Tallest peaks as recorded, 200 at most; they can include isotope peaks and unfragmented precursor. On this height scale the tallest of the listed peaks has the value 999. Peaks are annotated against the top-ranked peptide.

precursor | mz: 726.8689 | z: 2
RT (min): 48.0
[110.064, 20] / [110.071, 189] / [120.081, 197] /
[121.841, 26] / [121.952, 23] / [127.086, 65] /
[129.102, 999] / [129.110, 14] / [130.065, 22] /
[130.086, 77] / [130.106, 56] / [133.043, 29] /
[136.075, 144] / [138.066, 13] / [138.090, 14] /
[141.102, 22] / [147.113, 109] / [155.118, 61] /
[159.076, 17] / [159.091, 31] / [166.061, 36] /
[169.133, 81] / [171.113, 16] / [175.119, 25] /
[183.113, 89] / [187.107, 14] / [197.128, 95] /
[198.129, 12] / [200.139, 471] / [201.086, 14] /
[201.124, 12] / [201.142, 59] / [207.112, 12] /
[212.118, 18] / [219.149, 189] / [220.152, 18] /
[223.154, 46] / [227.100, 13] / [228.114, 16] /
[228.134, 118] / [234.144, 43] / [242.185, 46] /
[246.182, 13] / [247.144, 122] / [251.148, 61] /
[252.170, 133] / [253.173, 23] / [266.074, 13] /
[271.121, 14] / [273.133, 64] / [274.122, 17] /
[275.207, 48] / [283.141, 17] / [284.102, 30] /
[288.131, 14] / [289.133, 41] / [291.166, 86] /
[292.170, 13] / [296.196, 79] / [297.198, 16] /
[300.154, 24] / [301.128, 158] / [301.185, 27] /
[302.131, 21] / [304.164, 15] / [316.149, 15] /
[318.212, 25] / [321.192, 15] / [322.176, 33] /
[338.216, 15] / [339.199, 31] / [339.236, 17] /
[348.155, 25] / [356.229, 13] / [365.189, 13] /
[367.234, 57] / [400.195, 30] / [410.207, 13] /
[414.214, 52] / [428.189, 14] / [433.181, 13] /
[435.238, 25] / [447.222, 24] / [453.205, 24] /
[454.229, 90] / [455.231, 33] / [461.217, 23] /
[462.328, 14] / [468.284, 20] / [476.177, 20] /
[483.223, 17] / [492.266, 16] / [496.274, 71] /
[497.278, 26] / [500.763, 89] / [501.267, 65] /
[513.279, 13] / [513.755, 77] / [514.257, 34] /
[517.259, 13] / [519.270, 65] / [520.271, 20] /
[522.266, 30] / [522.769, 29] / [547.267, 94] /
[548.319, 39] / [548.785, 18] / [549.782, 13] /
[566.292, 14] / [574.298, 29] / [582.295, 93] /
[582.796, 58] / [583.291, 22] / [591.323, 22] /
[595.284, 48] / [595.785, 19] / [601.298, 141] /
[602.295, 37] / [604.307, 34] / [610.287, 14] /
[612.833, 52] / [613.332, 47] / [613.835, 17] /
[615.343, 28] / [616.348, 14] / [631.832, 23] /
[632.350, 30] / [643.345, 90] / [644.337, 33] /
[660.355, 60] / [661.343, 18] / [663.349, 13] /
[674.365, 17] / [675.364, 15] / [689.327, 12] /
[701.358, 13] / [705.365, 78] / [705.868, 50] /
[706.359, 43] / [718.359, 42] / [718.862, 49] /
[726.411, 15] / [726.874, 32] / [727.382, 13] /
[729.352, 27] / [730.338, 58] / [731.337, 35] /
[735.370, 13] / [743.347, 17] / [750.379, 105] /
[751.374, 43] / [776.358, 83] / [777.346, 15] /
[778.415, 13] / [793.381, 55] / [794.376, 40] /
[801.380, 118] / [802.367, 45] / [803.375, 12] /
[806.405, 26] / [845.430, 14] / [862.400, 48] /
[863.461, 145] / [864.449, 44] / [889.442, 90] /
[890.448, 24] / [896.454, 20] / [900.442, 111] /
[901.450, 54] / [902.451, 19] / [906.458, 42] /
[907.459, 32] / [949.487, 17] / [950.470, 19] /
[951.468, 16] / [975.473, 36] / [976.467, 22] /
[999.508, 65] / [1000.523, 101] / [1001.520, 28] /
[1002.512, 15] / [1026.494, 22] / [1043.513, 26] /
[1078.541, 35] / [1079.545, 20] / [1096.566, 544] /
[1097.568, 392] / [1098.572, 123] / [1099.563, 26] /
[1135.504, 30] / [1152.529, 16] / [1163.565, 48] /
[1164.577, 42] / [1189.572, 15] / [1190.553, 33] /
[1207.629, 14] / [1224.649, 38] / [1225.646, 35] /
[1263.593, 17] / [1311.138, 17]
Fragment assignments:
- y1+ +K, 147.113
- y2+ +K[Carbamyl], 318.212
- y4+ +LC[Carbamidomethyl], 591.323
- y5+ +D, 706.359
- y6+ +S, 793.381
- y7+ +L, 906.458
- y8+ +H, 1043.513
- y8++, 522.266
- b2+ +FV, 247.144
- b3+ +Y, 410.207
- b4+ +H, 547.267
- b5+ +L, 660.355
- b7+ +SD, 862.400
- b8+ +L, 975.473
- b9+ +C[Carbamidomethyl], 1135.504
- y1-H2O+, 129.102
- y1-NH3+, 130.086
- y2-NH3+, 301.185
- y3-NH3+, 461.217
- y4-NH3+, 574.298
- y5-NH3+, 689.327
- y6-NH3+, 776.358
- y7-NH3+, 889.442
- y8-NH3+, 1026.494
- y8-NH3++, 513.755
- y9-NH3+, 1189.572
- y9-NH3++, 595.284
- y10-H2O++, 644.337
- b6-H2O++, 365.189
- a2+, 219.149
- a4+, 519.270
- a5+, 632.350
- precursor-NH3++, 718.359
- internal LSD, 316.149
- internal VYH, 400.195
- internal YHL, 414.214
- internal HLSD, 453.205
- internal SDLC[Carbamidomethyl], 476.177
- internal VYHL, 513.279
- Imm-H, 110.071
- Imm-F, 120.081
- Imm-C(cam), 133.043
- Imm-Y, 136.075
- a2+ 13C, 220.152
- y8-NH3++ 13C, 514.257
- a4+ 13C, 520.271
- y8++ 13C, 522.769
- y9-NH3++ 13C, 595.785
- precursor-NH3++ 13C, 718.862
- y7-NH3+ 13C, 890.448
- y7+ 13C, 907.459
Candidate peptides: {"FVYHLSDLC[Carbamidomethyl]K[Carbamyl]K": "90%"}
PTMs: carbamidomethylation on C9 and carbamylation on K10
Share of listed intensity explained: 34%
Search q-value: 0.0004

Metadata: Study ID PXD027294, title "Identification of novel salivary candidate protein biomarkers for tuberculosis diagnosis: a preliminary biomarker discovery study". The biological material was derived from Homo sapiens. Cleavage enzyme: trypsin. The mass spectrometer used was Q Exactive, with HCD as the fragmentation method.